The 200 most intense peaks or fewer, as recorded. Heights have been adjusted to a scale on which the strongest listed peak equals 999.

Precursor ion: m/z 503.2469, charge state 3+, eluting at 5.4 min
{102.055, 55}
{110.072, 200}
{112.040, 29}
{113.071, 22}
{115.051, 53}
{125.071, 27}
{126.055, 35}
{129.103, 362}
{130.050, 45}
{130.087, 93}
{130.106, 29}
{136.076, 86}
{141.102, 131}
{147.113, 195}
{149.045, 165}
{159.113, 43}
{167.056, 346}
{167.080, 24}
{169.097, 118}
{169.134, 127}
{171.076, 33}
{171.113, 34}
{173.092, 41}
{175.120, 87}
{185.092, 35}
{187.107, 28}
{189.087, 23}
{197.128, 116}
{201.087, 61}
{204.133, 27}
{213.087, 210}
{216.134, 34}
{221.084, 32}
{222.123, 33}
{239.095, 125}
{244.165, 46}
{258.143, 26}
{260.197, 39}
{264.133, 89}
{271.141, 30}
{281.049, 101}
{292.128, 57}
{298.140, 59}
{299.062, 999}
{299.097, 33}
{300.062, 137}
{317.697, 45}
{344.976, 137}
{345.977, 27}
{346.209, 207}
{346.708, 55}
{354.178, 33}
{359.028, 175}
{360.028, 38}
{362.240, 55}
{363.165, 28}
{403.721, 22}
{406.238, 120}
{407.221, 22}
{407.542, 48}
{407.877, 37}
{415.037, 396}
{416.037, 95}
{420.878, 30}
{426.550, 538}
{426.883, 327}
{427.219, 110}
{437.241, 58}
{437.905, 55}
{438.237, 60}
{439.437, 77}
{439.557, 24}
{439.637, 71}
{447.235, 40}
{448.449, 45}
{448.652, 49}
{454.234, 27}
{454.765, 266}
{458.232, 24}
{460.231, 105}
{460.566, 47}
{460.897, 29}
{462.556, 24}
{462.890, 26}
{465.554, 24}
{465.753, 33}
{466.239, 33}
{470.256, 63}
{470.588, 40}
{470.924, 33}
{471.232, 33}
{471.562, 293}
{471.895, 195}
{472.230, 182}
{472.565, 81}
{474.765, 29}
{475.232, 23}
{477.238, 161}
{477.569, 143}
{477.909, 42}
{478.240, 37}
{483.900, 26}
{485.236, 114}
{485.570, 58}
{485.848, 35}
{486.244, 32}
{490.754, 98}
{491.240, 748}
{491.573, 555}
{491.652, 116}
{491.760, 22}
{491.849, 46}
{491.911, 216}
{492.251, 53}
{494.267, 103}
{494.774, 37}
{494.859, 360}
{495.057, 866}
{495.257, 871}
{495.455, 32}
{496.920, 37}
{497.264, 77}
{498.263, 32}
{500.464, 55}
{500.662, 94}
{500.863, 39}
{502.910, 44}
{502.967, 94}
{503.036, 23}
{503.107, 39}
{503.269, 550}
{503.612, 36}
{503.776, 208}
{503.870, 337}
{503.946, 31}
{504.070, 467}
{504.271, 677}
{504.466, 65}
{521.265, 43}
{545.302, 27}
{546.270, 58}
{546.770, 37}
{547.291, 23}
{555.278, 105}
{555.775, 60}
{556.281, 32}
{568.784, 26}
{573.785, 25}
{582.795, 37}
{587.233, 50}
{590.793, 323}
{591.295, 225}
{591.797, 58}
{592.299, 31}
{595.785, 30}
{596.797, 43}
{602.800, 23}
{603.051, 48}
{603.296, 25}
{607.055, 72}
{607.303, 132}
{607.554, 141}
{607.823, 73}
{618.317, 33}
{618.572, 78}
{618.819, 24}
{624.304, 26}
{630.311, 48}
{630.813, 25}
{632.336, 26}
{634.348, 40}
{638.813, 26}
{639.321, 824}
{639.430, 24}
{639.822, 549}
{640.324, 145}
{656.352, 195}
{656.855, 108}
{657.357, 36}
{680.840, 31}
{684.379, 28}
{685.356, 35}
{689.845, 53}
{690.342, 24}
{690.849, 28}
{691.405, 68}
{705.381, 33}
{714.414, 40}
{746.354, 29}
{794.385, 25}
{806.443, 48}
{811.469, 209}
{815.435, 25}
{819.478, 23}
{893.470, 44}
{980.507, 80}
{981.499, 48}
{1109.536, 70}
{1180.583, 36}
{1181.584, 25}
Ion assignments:
639.321: y11++
639.822: y11++ isotope
426.550: y11+++
129.103: y1-H2O
426.883: y11+++ isotope
590.793: y10++
591.295: y10++ isotope
213.087: b2-H2O
346.209: y5++
147.113: y1
640.324: y11++ 2nd isotope
427.219: y11+++ 2nd isotope
555.278: y9++
460.231: y12+++
490.754: y8++
130.087: y1-NH3
980.507: y8
1109.536: y9
691.405: y5
438.237: y7-H2O++
591.797: y10++ 2nd isotope
546.270: y9-H2O++
362.240: y3
102.055: a1
346.708: y5++ isotope
689.845: y12++
806.443: y6
630.311: y11-H2O++
460.566: y12+++ isotope
130.050: b1
893.470: y7
447.235: y7++
546.770: y9-H2O++ isotope
1180.583: y10
680.840: y12-H2O++
592.299: y10++ 3rd isotope
130.106: y1-H2O isotope
460.897: y12+++ 2nd isotope
690.849: y12++ 2nd isotope
1181.584: y10 isotope
630.813: y11-H2O++ isotope
690.342: y12++ isotope
403.721: y6++
Suggested sequence: [Acetyl]-STPAESSDSK[GG]SKK (confidence 95%)
Modified residues: acetylation on the N-terminus and a diglycine remnant of ubiquitin on K10
Share of listed intensity explained: 26%
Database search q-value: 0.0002
Order taken from the database: S9-K10, S11-K12

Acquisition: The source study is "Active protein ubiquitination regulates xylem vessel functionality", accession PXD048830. Derived from Arabidopsis thaliana. Urea lysis, filter-aided trypsin digestion, K-ε-GG immunoaffinity enrichment of ubiquitinated peptides, label-free; EASY-nLC 1200 C18 115 min gradient, Q Exactive Plus, data-dependent TOP15. Recorded for this sample: material: seedling; treatment: dexamethasone (DEX); dose: 10 uM; time: 6 h; medium: Murashige and Skoog medium; extract: ubiquitin remnant (K-ε-GG) peptide immunoprecipitation. The peptides result from digestion with trypsin. For these measurements the instrument was Q Exactive Plus and fragmentation was done by HCD.